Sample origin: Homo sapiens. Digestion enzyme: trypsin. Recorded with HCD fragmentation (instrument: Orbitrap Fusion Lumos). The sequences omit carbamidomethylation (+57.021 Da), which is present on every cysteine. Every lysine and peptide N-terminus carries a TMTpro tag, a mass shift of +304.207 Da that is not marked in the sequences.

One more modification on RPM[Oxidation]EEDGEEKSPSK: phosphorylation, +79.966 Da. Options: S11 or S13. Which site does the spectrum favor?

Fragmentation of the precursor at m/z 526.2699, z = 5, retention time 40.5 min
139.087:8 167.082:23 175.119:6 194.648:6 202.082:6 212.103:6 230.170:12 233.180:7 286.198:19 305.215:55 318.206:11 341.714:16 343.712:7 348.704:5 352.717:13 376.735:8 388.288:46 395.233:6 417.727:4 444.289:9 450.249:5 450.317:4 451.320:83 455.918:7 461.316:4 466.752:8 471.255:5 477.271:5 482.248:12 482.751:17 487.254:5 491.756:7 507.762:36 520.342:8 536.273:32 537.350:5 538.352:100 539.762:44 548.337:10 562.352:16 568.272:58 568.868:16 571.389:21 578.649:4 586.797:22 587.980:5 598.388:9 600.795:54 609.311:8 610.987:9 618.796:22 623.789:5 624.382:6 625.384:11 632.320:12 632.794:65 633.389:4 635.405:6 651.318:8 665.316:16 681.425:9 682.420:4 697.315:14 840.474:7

site: S11 | peptide: RPM[Oxidation]EEDGEEKS[Phospho]PSK. y3²⁺ at 318.206, y2 at 538.352 and y3 at 635.405: consistent with S11, not with S13.

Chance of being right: 99%
Interpreted peaks: tag ion (305.215) | y3²⁺ (318.206) | y4-H3PO4²⁺ (352.717) | b4²⁺ (417.727) | y1 (451.320) | b1 (461.316) | b5²⁺ (482.248) | y2-H2O (520.342) | y2 (538.352) | b6²⁺ (539.762) | internal-EK (562.352) | b7²⁺ (568.272) | y5-H3PO4²⁺ (568.868) | b10³⁺ (609.311) | b8-H2O²⁺ (623.789) | b8²⁺ (632.794) | y6-H3PO4²⁺ (633.389) | y3 (635.405) | b9²⁺ (697.315)